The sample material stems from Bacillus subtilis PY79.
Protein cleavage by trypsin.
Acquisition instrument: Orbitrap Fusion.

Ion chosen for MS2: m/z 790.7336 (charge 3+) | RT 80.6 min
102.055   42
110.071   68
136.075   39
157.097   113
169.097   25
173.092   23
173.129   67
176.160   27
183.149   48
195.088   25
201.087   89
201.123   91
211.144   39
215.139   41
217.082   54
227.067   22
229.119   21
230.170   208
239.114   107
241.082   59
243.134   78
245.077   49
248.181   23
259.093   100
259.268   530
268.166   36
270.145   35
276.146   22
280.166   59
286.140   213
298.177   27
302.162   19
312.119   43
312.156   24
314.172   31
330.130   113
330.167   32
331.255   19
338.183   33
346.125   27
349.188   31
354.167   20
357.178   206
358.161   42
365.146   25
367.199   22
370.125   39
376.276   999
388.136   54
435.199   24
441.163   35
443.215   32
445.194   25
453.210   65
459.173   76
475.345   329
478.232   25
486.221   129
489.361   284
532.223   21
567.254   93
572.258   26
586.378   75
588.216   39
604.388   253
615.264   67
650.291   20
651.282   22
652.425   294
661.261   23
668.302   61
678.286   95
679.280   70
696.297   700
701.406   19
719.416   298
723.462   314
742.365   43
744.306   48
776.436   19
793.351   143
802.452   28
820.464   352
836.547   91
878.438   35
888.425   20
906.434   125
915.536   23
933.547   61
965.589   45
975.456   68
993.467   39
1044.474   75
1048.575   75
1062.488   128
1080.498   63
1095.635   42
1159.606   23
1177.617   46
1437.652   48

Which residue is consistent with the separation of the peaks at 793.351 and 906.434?
That is a gap of 113.083, so it matches leucine or isoleucine (L/I) (residue mass 113.084).

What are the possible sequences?
HTVDNEPLSSLEDLTDEVK[TMT6plex] - 99%

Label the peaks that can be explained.
y1 (376.276), b6 (696.297), y5 (820.464), y2 (475.345), y4 (719.416), y3 (604.388), whole tag (230.170), b7 (793.351), b10-18 (1062.488), b8 (906.434), b2 (239.114), b6-18 (678.286), b5 (567.254), TV internal (201.123), LE internal (243.134), y3-18 (586.378), y7 (1048.575), b9-18 (975.456), imm. H (110.071), TV-28 internal (173.129), b4 (453.210), b10 (1080.498), y6 (933.547), a6 (668.302), PLS-18 internal (280.166), TD internal (217.082), ED internal (245.077), b13 (1437.652), PL-28 internal (183.149), y8 (1177.617), LED internal (358.161), imm. E (102.055), LT internal (215.139), b9 (993.467), PL internal (211.144), a8 (878.438), b3 (338.183), SLE internal (330.167), y5-18 (802.452), PLS internal (298.177), TDE internal (346.125), SLED internal (445.194), SLE-18 internal (312.156), b4-18 (435.199), y8-18 (1159.606), y6-18 (915.536), ED-18 internal (227.067), DL internal (229.119), b8-18 (888.425), y4-18 (701.406)

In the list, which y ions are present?
y1, y2, y3, y4, y5, y6, y7 and y8.